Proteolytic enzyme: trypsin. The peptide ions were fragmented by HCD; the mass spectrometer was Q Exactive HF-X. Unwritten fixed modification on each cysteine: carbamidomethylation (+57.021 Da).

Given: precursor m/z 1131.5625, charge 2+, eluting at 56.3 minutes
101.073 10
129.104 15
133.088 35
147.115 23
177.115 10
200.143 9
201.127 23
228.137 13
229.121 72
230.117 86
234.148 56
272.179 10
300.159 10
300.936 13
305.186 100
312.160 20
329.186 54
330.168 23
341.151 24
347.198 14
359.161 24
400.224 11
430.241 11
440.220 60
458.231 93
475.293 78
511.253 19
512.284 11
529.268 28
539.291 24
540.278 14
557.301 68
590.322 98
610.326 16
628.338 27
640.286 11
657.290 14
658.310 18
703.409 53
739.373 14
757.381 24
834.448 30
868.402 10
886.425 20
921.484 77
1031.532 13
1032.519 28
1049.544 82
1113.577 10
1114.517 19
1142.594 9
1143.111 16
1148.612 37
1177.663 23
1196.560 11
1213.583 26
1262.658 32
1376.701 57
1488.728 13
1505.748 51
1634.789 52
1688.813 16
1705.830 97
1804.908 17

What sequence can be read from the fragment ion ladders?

The precursor m/z of 1131.5625 at charge 2+ translates to a neutral mass of 2261.110 Da.

y series, read from the C-terminus, starting from water plus a proton (19.018):
y1 147.115: +128.097 = K
y2 234.148: +87.033 = S
y3 305.186: +71.038 = A
y5 475.293: +170.107 = a gap that fits A + V, or G + L/I (order open)
y6 590.322: +115.029 = D
y7 703.409: +113.087 = L/I
y8 834.448: +131.039 = M
y9 921.484: +87.036 = S
y10 1049.544: +128.060 = Q
y11 1148.612: +99.068 = V
y12 1262.658: +114.046 = N
y13 1376.701: +114.043 = N
y14 1505.748: +129.047 = E
y15 1634.789: +129.041 = E
y16 1705.830: +71.041 = A
y17 1804.908: +99.078 = V
Gap from the last y ion to MH+: 457.21 = residues not identified by this step

b series, reading in from the N-terminus, initial value a proton (1.007):
b2 229.121: +228.114 = a gap that fits D + L/I, or E + V (order open)
b3 330.168: +101.047 = T
b4 458.231: +128.063 = Q
b5 557.301: +99.070 = V
b6 628.338: +71.037 = A
b7 757.381: +129.043 = E
b8 886.425: +129.044 = E
b10 1114.517: +228.092 = a gap that fits D + L/I, or E + V, or M + P, or N + N (order open)
b11 1213.583: +99.066 = V

These steps get as far as <228.114>TQVAEENNVQSMLD<170.107>ASK, leaving the gaps open. L is written for L/I.

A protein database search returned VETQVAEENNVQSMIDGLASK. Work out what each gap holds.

228.114 Da is VE, whose residues add up to 228.111.
170.107 Da is GL, whose residues add up to 170.106.
Peptide mass: 2261.085 Da (calculated).

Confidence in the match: almost certain
Interpreted peaks:
mz,ion
147.115,y1
234.148,y2
305.186,y3
475.293,y5
590.322,y6
703.409,y7
834.448,y8
921.484,y9
1049.544,y10
1148.612,y11
1262.658,y12
1376.701,y13
1505.748,y14
1634.789,y15
1705.830,y16
1804.908,y17
229.121,b2
330.168,b3
458.231,b4
557.301,b5
628.338,b6
757.381,b7
886.425,b8
1114.517,b10
1213.583,b11
129.104,y1-H2O
1031.532,y10-H2O
1032.519,y10-NH3
1488.728,y14-NH3
1688.813,y16-NH3
312.160,b3-H2O
440.220,b4-H2O
539.291,b5-H2O
540.278,b5-NH3
610.326,b6-H2O
739.373,b7-H2O
1196.560,b11-NH3
201.127,a2
200.143,internal QV-CO
228.137,internal QV
230.117,internal TQ
300.159,internal VAE
329.186,internal TQV
341.151,internal ETQ-H2O
359.161,internal ETQ
400.224,internal TQVA
101.073,immonium Q